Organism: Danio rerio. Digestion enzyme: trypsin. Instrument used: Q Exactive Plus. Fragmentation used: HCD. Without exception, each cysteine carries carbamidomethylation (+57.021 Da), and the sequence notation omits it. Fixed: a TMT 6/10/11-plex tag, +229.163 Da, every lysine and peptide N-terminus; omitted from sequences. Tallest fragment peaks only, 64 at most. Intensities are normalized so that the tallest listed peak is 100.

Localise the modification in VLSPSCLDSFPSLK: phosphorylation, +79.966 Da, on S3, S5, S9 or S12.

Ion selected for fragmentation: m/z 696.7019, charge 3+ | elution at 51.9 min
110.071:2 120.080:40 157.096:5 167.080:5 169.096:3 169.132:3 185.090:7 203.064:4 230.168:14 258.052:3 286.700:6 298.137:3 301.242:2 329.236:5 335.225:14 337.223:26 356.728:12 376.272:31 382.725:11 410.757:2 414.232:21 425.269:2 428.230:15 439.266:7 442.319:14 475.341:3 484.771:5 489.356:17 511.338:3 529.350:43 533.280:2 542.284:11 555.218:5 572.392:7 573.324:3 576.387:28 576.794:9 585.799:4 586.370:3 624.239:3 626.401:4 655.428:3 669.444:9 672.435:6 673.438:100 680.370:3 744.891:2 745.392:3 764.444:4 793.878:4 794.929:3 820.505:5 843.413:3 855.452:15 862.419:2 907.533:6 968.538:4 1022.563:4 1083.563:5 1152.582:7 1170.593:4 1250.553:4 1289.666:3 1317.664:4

S5, not S3, is consistent with b(3) at 529.350 and b(4) at 626.401. A fit to y(6) at 907.533 and y(7) at 1022.563 is obtained with S5 and not with S9. Placement on S5 fits y(4) 2+ at 337.223, y(3) at 576.387 and y(4) at 673.438; placement on S12 does not. The answer is S5, corresponding to VLSPS[Phospho]CLDSFPSLK.

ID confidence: 0.99
Ion assignments: 120.080 = F immonium; 157.096 = internal SP-CO; 167.080 = internal SP-H2O; 185.090 = internal SP; 203.064 = internal DS; 230.168 = whole tag; 301.242 = a(1); 329.236 = b(1); 337.223 = y(4) 2+; 376.272 = y(1); 410.757 = y(5) 2+; 442.319 = b(2); 489.356 = y(2); 511.338 = b(3)-H2O; 529.350 = b(3); 576.387 = y(3); 626.401 = b(4); 655.428 = y(4)-H2O; 673.438 = y(4); 820.505 = y(5); 855.452 = b(6)-H3PO4; 907.533 = y(6); 968.538 = b(7)-H3PO4; 1022.563 = y(7); 1083.563 = b(8)-H3PO4; 1170.593 = b(9)-H3PO4; 1250.553 = b(9)-H2O; 1317.664 = b(10)-H3PO4